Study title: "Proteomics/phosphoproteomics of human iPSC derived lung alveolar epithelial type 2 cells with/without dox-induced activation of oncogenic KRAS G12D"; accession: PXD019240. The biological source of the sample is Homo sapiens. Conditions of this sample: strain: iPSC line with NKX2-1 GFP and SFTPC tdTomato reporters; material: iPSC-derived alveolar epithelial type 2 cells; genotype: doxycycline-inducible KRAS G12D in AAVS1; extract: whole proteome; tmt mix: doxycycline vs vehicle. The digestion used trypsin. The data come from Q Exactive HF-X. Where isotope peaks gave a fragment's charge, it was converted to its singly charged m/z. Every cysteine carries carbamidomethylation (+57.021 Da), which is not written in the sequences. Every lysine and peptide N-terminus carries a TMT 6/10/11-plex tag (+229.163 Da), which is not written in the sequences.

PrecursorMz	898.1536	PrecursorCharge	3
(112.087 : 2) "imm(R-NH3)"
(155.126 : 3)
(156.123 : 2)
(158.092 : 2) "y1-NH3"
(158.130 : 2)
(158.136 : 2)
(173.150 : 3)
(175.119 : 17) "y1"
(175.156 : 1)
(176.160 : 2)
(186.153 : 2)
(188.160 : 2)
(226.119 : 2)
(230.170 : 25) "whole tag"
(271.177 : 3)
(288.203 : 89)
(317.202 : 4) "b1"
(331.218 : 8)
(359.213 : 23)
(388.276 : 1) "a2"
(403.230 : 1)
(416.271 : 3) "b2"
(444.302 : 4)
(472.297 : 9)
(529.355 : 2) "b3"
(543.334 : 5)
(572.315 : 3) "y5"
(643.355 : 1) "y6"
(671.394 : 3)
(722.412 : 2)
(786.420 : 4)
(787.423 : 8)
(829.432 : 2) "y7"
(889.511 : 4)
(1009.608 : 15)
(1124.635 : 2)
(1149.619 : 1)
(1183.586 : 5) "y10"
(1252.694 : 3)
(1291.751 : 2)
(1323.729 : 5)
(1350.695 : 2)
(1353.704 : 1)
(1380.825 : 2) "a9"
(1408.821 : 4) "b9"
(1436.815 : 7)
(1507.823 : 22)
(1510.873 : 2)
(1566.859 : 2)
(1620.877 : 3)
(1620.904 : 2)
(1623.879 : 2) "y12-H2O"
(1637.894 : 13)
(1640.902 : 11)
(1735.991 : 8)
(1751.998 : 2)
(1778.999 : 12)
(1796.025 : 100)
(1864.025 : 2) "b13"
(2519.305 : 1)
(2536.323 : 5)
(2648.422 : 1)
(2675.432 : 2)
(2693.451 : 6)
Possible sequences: {"SVLSSGYQKTPQEWAPQTAR": "strong, 90%"}
Modified residues: only the fixed ones
Mass error: +0.1 ppm
Intensity explained: 16%
Backbone bonds with an ion: 9 of 19
Protein's organism: Homo sapiens
Neutral mass: 2691.439 Da
Residues the ladder does not order: S4-K9, P11-E13, P16-A19